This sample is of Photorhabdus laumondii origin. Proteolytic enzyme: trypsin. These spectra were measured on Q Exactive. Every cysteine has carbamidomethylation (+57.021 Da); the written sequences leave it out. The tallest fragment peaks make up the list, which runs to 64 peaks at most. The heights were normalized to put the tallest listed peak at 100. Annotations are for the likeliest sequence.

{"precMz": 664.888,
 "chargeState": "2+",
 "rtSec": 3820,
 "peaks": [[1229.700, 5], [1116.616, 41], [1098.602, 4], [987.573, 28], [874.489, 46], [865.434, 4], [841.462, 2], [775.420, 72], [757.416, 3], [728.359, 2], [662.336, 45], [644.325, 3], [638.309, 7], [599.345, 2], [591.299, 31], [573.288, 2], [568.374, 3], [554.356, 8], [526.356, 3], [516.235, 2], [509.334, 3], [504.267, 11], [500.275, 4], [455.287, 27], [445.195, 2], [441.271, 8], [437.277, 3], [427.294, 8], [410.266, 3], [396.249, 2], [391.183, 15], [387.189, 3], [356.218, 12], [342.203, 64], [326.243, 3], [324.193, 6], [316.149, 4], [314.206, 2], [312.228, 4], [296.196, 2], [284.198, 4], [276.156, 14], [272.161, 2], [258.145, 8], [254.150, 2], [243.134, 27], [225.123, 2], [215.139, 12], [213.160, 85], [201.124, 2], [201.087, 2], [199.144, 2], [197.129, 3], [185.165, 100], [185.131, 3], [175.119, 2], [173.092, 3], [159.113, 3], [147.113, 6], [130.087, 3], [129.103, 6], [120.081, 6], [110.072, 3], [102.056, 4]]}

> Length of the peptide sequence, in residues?
12 amino acid residues.

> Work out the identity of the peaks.
185.165	a2
213.160	b2
775.420	y7
342.203	b3
874.489	y8
662.336	y6
1116.616	y10
591.299	y5
987.573	y9
455.287	b4
243.134	int(LE)
391.183	y3
276.156	y2
356.218	int(LEL)
215.139	int(LE-CO)
504.267	y4
258.145	y2-H2O
427.294	a4
554.356	b5
129.103	y1-H2O
147.113	y1
324.193	b3-H2O
1229.700	y11
1098.602	y10-H2O
102.056	Imm-E
316.149	int(SLD)
284.198	int(VLA)
387.189	int(ASLD)
326.243	int(LVL)
437.277	b4-H2O
185.131	int(LA)
757.416	y7-H2O
526.356	a5
644.325	y6-H2O
130.087	y1-NH3
314.206	a3
272.161	int(LAS)
445.195	int(SLDE)
201.124	int(SL)
225.123	int(LE-H2O)
254.150	int(LAS-H2O)
573.288	y5-H2O

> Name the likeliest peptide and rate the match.
VLELVLASLDEK [secure]

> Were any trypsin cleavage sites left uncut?
Zero.

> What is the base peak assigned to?
Ion: a2. m/z: 185.165. Corresponds to the first 2 residues (VL), charge 1+, minus CO.

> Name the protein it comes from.
Catabolite repressor/activator (cra, A0A6L9JHL9), residues 300 to 311.

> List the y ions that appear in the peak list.
y1, y2, y3, y4, y5, y6, y7, y8, y9, y10 and y11.